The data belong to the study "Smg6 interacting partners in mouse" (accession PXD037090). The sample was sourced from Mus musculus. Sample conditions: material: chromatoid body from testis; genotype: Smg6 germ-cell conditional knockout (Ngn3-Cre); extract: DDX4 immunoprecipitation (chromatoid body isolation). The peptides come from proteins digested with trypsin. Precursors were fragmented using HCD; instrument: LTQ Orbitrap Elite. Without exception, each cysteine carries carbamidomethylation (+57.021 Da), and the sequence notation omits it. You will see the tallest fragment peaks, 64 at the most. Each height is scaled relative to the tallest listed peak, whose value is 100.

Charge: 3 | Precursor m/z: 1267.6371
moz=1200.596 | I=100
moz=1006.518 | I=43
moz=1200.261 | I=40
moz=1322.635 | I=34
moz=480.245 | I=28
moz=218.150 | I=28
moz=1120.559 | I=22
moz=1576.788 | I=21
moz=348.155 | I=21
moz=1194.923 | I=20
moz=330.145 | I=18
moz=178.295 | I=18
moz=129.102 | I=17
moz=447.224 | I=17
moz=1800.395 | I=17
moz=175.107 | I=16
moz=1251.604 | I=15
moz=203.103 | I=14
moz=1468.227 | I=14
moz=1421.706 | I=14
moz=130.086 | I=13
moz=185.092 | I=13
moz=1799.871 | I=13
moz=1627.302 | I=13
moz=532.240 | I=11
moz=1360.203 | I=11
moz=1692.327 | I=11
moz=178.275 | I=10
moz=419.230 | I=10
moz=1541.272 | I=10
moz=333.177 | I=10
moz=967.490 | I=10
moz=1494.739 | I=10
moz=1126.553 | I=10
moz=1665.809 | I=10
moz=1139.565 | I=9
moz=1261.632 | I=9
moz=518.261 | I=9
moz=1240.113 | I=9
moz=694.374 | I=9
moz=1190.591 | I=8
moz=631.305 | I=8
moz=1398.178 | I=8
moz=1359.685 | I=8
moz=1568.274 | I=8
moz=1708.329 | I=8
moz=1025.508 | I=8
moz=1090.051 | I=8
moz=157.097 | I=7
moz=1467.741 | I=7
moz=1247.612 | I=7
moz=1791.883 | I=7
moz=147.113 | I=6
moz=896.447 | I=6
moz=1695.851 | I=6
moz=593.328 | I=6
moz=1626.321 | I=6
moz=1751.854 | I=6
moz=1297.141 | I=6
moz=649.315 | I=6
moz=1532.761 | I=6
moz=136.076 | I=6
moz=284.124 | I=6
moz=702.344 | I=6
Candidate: TTPSYVAFTDTERLIGDAAKNQVAMNPTNTIFDAK, probability 99%
Modifications: none | Molecular formula: C166H262N44O56S | Cleavages seen: 21 of 34 | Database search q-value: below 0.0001
Peak assignments:
| m/z | ion |
|---|---|
| 147.113 | y(1) |
| 218.150 | y(2) |
| 333.177 | y(3) |
| 480.245 | y(4) |
| 593.328 | y(5) |
| 694.374 | y(6) |
| 1006.518 | y(9) |
| 1120.559 | y(10) |
| 1251.604 | y(11) |
| 1322.635 | y(12) |
| 1421.706 | y(13) |
| 1791.883 | y(16) |
| 896.447 | y(16) 2+ |
| 967.490 | y(18) 2+ |
| 1359.685 | y(25) 2+ |
| 1467.741 | y(27) 2+ |
| 1541.272 | y(28) 2+ |
| 1576.788 | y(29) 2+ |
| 1626.321 | y(30) 2+ |
| 1799.871 | y(33) 2+ |
| 1200.261 | y(33) 3+ |
| 203.103 | b(2) |
| 649.315 | b(6) |
| 1695.851 | b(15) |
| 1126.553 | b(21) 2+ |
| 1190.591 | b(22) 2+ |
| 1240.113 | b(23) 2+ |
| 1398.178 | b(26) 2+ |
| 129.102 | y(1)-H2O |
| 130.086 | y(1)-NH3 |
| 1568.274 | y(29)-NH3 2+ |
| 185.092 | b(2)-H2O |
| 532.240 | b(5)-H2O |
| 631.305 | b(6)-H2O |
| 702.344 | b(7)-H2O |
| 175.107 | a(2) |
| 1261.632 | p-H2O 3+ |
| 330.145 | int(PSY-H2O) |
| 348.155 | int(PSY) |
| 419.230 | int(VAFT) |
| 447.224 | int(PSYV) |
| 518.261 | int(PSYVA) |
| 136.076 | immonium Y |
| 1200.596 | y(33) 3+ isotope |